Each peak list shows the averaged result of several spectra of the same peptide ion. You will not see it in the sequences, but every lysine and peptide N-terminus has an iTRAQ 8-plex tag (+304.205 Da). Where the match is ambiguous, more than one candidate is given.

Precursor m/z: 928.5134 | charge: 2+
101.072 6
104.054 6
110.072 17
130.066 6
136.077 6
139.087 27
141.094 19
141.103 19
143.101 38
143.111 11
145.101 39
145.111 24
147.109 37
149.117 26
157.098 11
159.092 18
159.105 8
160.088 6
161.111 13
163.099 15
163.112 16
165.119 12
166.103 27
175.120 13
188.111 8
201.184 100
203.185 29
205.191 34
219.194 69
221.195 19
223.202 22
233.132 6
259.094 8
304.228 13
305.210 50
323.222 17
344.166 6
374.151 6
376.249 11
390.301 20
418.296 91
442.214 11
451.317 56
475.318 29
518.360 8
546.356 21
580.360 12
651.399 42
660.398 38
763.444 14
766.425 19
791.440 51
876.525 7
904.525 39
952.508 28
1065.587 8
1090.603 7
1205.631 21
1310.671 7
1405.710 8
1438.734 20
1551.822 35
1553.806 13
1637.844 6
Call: IGANMIWDAEK - near certain, 99%
Chemical formula: C69[13C]14H134N20[15N]2O23S | Share of listed intensity explained: 44% | From protein: Cysteine synthase A (cysK, P0ABK5) | Location: 45-55 | Order taken from the database: none
Peak assignments:
b1 418.296
y1 451.317
b5 791.440
tag ion 305.210
y3 651.399
b6 904.525
b4 660.398
b2 475.318
y5 952.508
b3 546.356
b8 1205.631
y10 1438.734
a1 390.301
y4 766.425
W immonium 159.092
a5 763.444
y2 580.360
b10 1405.710
y6 1065.587
a3 518.360
b7 1090.603
a6 876.525
y8 1310.671
M immonium 104.054
int(GANM) 374.151

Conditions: Organism: Escherichia coli. Acquired with HCD fragmentation.